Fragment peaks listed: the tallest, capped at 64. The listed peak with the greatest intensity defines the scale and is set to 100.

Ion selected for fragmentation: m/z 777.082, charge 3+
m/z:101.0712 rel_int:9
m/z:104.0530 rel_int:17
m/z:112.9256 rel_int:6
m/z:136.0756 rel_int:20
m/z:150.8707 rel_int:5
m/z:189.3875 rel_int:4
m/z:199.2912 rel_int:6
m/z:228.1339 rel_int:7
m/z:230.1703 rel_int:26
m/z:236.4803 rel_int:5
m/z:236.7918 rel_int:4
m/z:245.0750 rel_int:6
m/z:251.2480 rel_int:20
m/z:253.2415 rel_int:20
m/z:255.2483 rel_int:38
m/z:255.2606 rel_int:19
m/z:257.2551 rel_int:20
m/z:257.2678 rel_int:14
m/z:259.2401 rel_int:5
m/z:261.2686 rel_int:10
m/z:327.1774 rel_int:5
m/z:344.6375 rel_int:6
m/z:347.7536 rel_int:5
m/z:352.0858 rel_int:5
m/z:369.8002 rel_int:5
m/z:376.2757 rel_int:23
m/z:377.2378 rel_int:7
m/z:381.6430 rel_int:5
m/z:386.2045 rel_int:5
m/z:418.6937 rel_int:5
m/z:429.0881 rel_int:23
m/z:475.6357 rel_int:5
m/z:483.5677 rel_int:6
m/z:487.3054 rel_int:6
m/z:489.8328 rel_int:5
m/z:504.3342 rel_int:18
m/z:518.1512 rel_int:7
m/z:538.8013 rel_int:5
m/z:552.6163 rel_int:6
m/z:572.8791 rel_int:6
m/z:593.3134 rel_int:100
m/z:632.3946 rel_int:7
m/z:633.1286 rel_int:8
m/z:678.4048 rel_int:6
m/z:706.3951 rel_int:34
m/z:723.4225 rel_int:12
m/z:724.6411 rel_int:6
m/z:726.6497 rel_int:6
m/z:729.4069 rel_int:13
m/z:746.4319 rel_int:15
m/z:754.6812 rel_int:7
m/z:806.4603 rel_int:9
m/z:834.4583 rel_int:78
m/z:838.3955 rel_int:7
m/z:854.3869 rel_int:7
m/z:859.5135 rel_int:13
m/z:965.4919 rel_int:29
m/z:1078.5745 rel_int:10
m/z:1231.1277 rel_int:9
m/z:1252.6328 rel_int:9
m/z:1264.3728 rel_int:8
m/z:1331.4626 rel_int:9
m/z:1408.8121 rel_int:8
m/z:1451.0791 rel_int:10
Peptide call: [TMT6plex]-FTDIQMLNDYLNQQK[TMT6plex] (almost certain)
Mods: a TMT 6/10/11-plex tag on the N-terminus and a TMT 6/10/11-plex tag on K15 | Molecular formula: C98[13C]8H167N23[15N]2O31S | Cleavages seen: 11 of 14 | Protein match: Desmoplakin a (A0A3Q2DHX6) | Protein's organism: Cyprinodon variegatus | Observed mass: 2328.224 Da | Stretches of unproven order: T2-D3, N8-Y10
Labelled peaks:
m/z 593.3134: b3
m/z 834.4583: b5
m/z 706.3951: b4
m/z 965.4919: b6
m/z 230.1703: cleaved tag
m/z 376.2757: y1
m/z 136.0756: Imm-Y
m/z 504.3342: y2
m/z 104.0530: Imm-M
m/z 746.4319: y4
m/z 859.5135: y5
m/z 729.4069: y4-NH3
m/z 1078.5745: b7
m/z 806.4603: a5
m/z 101.0712: Imm-Q
m/z 228.1339: internal-LN
m/z 632.3946: y3
m/z 377.2378: b1
m/z 678.4048: a4
m/z 487.3054: y2-NH3

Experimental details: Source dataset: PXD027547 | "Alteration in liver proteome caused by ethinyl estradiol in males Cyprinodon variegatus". The specimen is from Cyprinodon variegatus. Sample conditions: run type: fraction series; material: liver; sex: male; TMT mix: 5 ethinyl estradiol 100 ng/L pools and 5 solvent control (DMSO) pools; time: 7 days exposure. Digestion was done with trypsin. Mass spectrometer: LTQ Orbitrap Elite.